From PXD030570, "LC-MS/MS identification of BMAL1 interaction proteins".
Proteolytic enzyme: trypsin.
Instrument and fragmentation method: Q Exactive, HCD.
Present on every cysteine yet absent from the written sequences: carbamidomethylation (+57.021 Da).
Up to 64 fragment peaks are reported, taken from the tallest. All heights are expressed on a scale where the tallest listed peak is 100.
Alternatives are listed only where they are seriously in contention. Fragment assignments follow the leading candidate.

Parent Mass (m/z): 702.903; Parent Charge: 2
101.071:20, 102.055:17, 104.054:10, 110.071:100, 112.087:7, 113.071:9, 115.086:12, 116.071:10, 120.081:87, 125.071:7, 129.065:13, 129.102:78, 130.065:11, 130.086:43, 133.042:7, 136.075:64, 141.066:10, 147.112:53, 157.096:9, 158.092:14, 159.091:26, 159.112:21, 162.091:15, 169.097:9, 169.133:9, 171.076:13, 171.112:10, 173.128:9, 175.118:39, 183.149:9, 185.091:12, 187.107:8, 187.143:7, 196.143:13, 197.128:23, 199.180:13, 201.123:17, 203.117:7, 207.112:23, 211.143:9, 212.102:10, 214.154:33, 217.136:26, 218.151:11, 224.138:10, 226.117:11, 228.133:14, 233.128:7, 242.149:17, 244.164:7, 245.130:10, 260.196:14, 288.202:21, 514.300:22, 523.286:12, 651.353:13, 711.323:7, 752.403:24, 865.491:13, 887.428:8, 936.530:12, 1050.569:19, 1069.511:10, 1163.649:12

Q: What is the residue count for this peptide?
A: It has 12 residues.

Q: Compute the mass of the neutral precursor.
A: Mass (neutral) 1403.791 Da, computed as (m/z − 1.00728) × 2.

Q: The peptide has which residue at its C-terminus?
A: Arginine [R].

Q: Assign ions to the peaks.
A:
  110.071 Imm-H
  175.118 y1
  214.154 a2
  752.403 y6
  514.300 y4
  288.202 y2
  101.071 a1
  1050.569 y9
  102.055 Imm-E
  242.149 b2
  158.092 y1-NH3
  865.491 y7
  651.353 y5
  1163.649 y10
  523.286 b5-NH3
  936.530 y8
  224.138 b2-H2O
  112.087 Imm-R-NH3

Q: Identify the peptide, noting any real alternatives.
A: QLLNAITHPEIR
Confidence: 0.99

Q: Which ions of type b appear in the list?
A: b2.